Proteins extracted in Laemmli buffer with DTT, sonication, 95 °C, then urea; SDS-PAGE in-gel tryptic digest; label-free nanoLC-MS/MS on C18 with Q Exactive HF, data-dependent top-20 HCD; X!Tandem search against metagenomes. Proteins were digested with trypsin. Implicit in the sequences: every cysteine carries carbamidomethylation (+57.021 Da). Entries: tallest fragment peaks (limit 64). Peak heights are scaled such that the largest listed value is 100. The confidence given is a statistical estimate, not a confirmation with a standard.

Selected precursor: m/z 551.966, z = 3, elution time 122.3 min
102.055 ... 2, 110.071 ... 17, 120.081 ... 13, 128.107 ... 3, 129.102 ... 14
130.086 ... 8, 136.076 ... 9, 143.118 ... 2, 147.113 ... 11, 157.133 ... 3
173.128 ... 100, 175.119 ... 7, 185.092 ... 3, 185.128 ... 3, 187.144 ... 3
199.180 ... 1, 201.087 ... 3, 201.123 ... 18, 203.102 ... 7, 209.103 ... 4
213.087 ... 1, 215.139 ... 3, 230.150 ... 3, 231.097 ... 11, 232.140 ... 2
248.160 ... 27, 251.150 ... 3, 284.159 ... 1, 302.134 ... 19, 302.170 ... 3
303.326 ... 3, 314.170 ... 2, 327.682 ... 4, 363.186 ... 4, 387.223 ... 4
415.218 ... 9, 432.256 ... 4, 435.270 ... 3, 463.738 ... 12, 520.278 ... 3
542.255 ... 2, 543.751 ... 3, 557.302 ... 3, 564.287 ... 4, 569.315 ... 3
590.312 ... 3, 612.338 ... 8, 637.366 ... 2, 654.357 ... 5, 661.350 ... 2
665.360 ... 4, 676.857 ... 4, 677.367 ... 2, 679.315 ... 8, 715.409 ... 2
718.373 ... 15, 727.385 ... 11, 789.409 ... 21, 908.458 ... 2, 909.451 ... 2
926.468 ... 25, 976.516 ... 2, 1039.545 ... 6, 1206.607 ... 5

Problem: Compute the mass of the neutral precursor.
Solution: 1652.876 Da. Working: subtract the proton mass 1.00728 from the m/z, then multiply by 3.

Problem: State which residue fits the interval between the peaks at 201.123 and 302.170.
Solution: Gap 101.047: threonine (T), residue mass 101.048.

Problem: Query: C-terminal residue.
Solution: Lysine, K.

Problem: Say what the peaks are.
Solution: 147.113: y1+, 248.160: y2+, 363.186: y3+, 590.312: y5+, 661.350: y6+, 718.373: y7+, 789.409: y8+, 926.468: y9+, 463.738: y9++, 1039.545: y10+, 520.278: y10++, 612.338: y12++, 676.857: y13++, 727.385: y14++, 201.123: b2+, 302.170: b3+, 129.102: y1-H2O+, 130.086: y1-NH3+, 230.150: y2-H2O+, 908.458: y9-H2O+, 284.159: b3-H2O+, 173.128: a2+, 157.133: internal AL-CO, 185.128: internal AL, 187.144: internal LT-CO, 201.087: internal EA, 203.102: internal TE-CO, 209.103: internal HA, 213.087: internal TE-H2O, 215.139: internal LT, 231.097: internal TE, 251.150: internal IH, 302.134: internal TEA, 314.170: internal EAL, 415.218: internal LTEA, 435.270: internal ALIH, 102.055: imm. E, 110.071: imm. H

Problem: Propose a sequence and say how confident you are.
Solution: SLTEALIHAGANLDTK
Probability correct: 0.99

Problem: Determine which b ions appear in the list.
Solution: b2 and b3.

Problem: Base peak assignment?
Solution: Peak at m/z 173.128, assigned a2+: the first 2 residues (SL), charge 1+, minus CO.

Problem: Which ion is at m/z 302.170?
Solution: m/z 302.170: b3+, the first 3 residues (SLT), charge 1+.

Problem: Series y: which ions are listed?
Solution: y1, y2, y3, y5, y6, y7, y8, y9, y10, y12, y13 and y14.